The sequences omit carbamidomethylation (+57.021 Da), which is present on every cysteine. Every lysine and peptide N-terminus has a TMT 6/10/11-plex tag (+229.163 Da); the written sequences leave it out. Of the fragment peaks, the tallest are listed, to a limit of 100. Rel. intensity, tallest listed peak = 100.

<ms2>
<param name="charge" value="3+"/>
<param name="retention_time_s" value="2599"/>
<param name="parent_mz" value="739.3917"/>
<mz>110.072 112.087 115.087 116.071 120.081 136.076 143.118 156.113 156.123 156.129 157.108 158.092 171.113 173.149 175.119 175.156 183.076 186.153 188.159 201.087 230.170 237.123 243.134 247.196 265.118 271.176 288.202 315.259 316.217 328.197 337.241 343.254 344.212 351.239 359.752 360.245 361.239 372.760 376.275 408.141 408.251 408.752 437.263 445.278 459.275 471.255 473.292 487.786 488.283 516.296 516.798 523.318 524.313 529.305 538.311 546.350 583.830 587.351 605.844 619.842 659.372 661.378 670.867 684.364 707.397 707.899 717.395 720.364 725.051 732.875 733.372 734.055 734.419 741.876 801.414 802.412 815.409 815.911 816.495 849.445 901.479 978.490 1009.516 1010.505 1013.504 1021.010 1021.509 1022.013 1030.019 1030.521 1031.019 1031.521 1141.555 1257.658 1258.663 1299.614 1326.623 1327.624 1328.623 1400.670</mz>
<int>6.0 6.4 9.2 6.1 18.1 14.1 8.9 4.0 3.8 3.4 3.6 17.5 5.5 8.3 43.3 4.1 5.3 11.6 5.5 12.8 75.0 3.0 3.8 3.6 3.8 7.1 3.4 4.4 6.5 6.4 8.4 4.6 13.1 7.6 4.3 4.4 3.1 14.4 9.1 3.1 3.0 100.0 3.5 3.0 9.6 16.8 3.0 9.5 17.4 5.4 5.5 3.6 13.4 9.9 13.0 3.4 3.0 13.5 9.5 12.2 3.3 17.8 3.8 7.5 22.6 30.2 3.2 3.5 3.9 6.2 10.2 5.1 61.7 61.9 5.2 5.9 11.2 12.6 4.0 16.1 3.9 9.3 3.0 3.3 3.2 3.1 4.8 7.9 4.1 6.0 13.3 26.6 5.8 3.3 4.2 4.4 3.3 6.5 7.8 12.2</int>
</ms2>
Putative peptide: NKDTGTYEDFVE(me)GLR (probable)
Modifications: methylation on E12
Elemental formula: C92[13C]8H156N22[15N]2O32
Error: +0.3 ppm
Share of listed intensity explained: 65%
Organism: Mus musculus
Observed mass: 2215.153 Da
Order not shown by the fragments: E12-G13
Interpreted peaks: 112.09 -> immonium R-NH3, 120.08 -> immonium F, 136.08 -> immonium Y, 143.12 -> internal-GL-CO, 157.11 -> y1-H2O, 158.09 -> y1-NH3, 171.11 -> internal-GL, 175.12 -> y1, 183.08 -> internal-E(me)G-H2O, 201.09 -> internal-E(me)G, 230.17 -> intact tag, 237.12 -> internal-TY-CO, 243.13 -> internal-VE(me), 265.12 -> internal-TY, 271.18 -> y2-NH3, 288.20 -> y2, 316.22 -> a1, 328.20 -> y3-NH3, 344.21 -> b1, 351.24 -> b2^2, 408.14 -> internal-YED, 408.75 -> b3^2, 459.28 -> b4^2, 471.26 -> y4-NH3, 473.29 -> internal-KD, 487.79 -> b5^2, 488.28 -> y4, 529.31 -> b6-H2O^2, 538.31 -> b6^2, 587.35 -> y5, 619.84 -> b7^2, 684.36 -> b8^2, 717.40 -> y6-NH3, 732.88 -> b9-H2O^2, 733.37 -> b9-H2O^2 iso1, 734.42 -> y6, 741.88 -> b9^2, 815.41 -> b10^2, 815.91 -> b10^2 iso1, 816.50 -> b3, 849.45 -> y7, 978.49 -> y8, 1141.56 -> y9, 1299.61 -> y11, 1400.67 -> y12

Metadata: The sample under study is from Mus musculus. The sample: strain: C57BL/6 background; material: tibialis anterior muscle; health: mixed: healthy and Duchenne muscular dystrophy models; multiplexed genotypes: wild type, mdx, mdx52 (3 mice each); fraction: IEF fraction 52. Proteolysis was carried out with trypsin. The instrument was Q Exactive, and the fragmentation method was HCD.